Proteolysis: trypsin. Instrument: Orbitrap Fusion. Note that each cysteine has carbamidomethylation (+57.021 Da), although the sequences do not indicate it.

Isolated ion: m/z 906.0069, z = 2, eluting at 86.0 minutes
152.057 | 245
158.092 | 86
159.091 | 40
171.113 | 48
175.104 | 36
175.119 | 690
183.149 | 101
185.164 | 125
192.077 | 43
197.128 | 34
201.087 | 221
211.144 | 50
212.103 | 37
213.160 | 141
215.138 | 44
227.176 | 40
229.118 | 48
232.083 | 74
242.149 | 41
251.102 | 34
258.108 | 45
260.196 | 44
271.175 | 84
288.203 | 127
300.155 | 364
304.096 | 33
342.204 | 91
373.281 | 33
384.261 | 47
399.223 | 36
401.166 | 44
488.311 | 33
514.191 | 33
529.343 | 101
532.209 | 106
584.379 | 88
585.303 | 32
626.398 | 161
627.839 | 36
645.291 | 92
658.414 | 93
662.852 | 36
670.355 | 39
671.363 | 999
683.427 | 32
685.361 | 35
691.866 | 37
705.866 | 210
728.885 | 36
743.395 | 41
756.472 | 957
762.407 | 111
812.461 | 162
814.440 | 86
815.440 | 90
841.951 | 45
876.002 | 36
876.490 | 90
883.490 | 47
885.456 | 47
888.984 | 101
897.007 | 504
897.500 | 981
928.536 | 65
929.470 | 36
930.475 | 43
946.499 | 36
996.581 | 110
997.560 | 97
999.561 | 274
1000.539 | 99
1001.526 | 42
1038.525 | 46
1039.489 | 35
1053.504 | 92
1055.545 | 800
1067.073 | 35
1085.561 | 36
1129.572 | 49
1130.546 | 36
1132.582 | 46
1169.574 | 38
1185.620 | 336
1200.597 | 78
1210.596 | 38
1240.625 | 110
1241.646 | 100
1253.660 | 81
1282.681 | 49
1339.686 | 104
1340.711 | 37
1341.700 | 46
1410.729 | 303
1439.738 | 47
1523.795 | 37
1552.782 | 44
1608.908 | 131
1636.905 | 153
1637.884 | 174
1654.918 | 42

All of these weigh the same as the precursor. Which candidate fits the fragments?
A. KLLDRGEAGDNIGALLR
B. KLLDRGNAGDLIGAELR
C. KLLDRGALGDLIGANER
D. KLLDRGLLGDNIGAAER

A.

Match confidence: 99%
Explained peaks: 671.36 -> y13++, 897.50 -> precursor-NH3++, 756.47 -> y7, 1055.55 -> b10, 175.12 -> y1, 897.01 -> precursor-H2O++, 1185.62 -> y12, 1410.73 -> b14, 999.56 -> y10, 201.09 -> internal EA, 705.87 -> b14++, 812.46 -> b7, 626.40 -> b5, 1636.91 -> b16, 1608.91 -> a16, 288.20 -> y2, 762.41 -> b15++, 1339.69 -> b13, 529.34 -> y5, 342.20 -> internal LLD, 158.09 -> y1-NH3, 271.18 -> y2-NH3, 928.54 -> y9, 1282.68 -> b12, 171.11 -> internal IG, 229.12 -> internal LD, 883.49 -> b8, 1439.74 -> y14-NH3, 384.26 -> y3-NH3, 1341.70 -> y13, 1038.53 -> b10-NH3, 258.11 -> internal GEA, 841.95 -> y16++, 1552.78 -> y15-NH3, 242.15 -> internal IGA, 227.18 -> internal LL, 670.36 -> b13++, 1169.57 -> b11, 1523.80 -> b15, 662.85 -> y13-NH3++, 728.89 -> y14++, 585.30 -> b11++, 683.43 -> b6